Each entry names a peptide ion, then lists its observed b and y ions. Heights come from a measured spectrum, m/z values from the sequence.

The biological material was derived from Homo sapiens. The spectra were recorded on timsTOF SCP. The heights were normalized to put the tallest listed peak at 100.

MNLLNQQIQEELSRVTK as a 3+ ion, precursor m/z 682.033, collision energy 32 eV
246.091 (65.3) <b2> / 359.175 (43.8) <b3> / 416.748 (43.1) <y7^2> / 472.259 (39.6) <b4>
665.870 (67.4) <y11^2> / 703.446 (39.6) <y6> / 729.899 (68.8) <y12^2> / 786.921 (100.0) <y13^2>
832.489 (38.9) <y7> / 843.463 (42.4) <y14^2> / 900.005 (76.4) <y15^2> / 949.494 (70.1) <b16^2>
957.026 (76.4) <y16^2> / 1083.562 (38.2) <b9>

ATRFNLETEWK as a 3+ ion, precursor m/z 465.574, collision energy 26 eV
333.192 (70.6) <y2> / 476.262 (15.1) <b4> / 563.282 (100.0) <y4> / 590.305 (78.1) <b5>
692.325 (40.4) <y5> / 703.389 (56.8) <b6> / 832.431 (70.6) <b7>

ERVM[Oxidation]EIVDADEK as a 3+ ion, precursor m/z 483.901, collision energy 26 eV
385.219 (47.9) <b3> / 462.219 (36.7) <y4> / 532.255 (27.1) <b4> / 577.246 (54.6) <y5>
661.297 (75.0) <b5> / 676.315 (100.0) <y6> / 774.381 (23.8) <b6> / 789.399 (36.7) <y7>

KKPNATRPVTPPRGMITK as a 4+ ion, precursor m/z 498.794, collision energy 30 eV
248.160 (91.2) <y2> / 257.197 (81.4) <b2> / 450.260 (88.5) <y8^2> / 549.307 (56.6) <y5>
640.378 (81.4) <b6> / 802.460 (73.4) <y7> / 819.959 (85.8) <y15^2> / 868.485 (100.0) <y16^2>
1000.561 (56.6) <y9>

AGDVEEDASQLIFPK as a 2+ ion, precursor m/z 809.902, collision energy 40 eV
244.166 (56.5) <y2> / 343.161 (100.0) <b4> / 391.234 (48.7) <y3> / 472.204 (88.7) <b5>
504.318 (34.8) <y4> / 745.461 (33.9) <y6> / 832.493 (51.3) <y7> / 1018.557 (45.2) <y9>
1147.599 (27.0) <y10> / 1228.569 (7.8) <b12>